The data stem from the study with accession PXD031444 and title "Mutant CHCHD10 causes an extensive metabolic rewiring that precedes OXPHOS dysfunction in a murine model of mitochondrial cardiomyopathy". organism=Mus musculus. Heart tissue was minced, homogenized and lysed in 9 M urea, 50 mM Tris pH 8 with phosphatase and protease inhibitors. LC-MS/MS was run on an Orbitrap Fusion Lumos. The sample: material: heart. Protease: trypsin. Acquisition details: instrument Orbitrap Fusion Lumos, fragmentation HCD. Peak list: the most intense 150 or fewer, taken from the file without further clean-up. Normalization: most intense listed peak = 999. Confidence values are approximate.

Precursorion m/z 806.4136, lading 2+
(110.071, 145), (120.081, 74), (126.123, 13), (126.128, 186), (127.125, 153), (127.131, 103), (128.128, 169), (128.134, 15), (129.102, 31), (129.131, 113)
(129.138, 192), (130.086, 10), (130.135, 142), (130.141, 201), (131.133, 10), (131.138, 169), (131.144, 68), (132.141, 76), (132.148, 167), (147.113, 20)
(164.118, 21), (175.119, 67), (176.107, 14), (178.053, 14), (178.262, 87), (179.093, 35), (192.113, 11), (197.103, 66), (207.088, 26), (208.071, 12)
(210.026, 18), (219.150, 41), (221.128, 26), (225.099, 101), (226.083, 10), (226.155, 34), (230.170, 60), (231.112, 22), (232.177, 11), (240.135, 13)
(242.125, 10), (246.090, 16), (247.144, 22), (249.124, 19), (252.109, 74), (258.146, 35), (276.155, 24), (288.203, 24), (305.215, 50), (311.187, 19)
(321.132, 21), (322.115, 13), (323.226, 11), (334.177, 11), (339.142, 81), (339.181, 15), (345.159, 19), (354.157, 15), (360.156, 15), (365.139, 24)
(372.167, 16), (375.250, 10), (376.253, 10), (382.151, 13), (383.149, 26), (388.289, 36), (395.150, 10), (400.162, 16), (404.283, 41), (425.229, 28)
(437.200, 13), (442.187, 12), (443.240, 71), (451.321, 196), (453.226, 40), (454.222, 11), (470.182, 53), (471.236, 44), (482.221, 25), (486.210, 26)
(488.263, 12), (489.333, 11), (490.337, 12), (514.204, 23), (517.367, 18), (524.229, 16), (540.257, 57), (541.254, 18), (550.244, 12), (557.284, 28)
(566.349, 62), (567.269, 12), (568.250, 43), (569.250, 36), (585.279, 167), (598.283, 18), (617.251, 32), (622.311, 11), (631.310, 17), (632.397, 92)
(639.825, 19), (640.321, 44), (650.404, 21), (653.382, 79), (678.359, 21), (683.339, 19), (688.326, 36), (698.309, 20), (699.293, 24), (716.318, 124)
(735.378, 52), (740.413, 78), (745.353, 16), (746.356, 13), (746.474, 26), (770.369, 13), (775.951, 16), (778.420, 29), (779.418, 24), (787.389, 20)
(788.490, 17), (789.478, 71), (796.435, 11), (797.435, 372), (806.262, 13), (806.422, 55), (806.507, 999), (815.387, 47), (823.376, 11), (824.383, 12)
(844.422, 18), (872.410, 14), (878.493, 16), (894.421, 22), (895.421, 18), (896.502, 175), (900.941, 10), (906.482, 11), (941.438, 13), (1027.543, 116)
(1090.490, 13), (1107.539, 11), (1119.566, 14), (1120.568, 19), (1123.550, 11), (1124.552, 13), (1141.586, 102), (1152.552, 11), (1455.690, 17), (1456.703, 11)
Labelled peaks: 110.071 -> Imm-H, 120.081 -> Imm-F, 126.123 -> reporter ion, 126.128 -> reporter ion, 127.125 -> reporter ion, 127.131 -> reporter ion, 128.128 -> reporter ion, 128.134 -> reporter ion, 129.131 -> reporter ion, 129.138 -> reporter ion, 130.135 -> reporter ion, 130.141 -> reporter ion, 131.133 -> reporter ion, 131.138 -> reporter ion, 131.144 -> reporter ion, 132.141 -> reporter ion, 132.148 -> reporter ion, 197.103 -> internal SH-CO, 207.088 -> internal SH-H2O, 219.150 -> a2, 225.099 -> internal SH, 246.090 -> internal NM, 247.144 -> b2, 252.109 -> internal HN, 305.215 -> intact tag, 321.132 -> internal SHN-H2O, 334.177 -> b3, 339.142 -> internal SHN, 345.159 -> internal NMV, 354.157 -> internal FSH-H2O, 372.167 -> internal FSH, 383.149 -> internal HNM, 443.240 -> a4, 451.321 -> y1, 453.226 -> b4-H2O, 470.182 -> internal SHNM, 471.236 -> b4, 482.221 -> internal HNMV, 486.210 -> internal FSHN, 557.284 -> a5, 566.349 -> y2, 567.269 -> b5-H2O, 568.250 -> b5-NH3, 585.279 -> b5, 631.310 -> y9-NH3^2, 639.825 -> y9^2, 653.382 -> y3, 683.339 -> y10^2, 688.326 -> a6, 698.309 -> b6-H2O, 699.293 -> b6-NH3, 716.318 -> b6, 740.413 -> y4, 787.389 -> a7, 797.435 -> y5, 815.387 -> b7, 872.410 -> b8, 878.493 -> y6-H2O, 896.502 -> y6, 941.438 -> b9-H2O, 1027.543 -> y7, 1124.552 -> y8-NH3, 1141.586 -> y8
Potential peptides:
1) VFSHNMVGSSDK[+304.2071] (confident)
Chemical formula: C63[13C]7H111N17[15N]2O22S
Monoisotopic mass: 1610.8047 Da
Mass error: +4.9 ppm
Bond coverage: 10 of 11
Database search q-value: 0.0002
Taxon: Mus musculus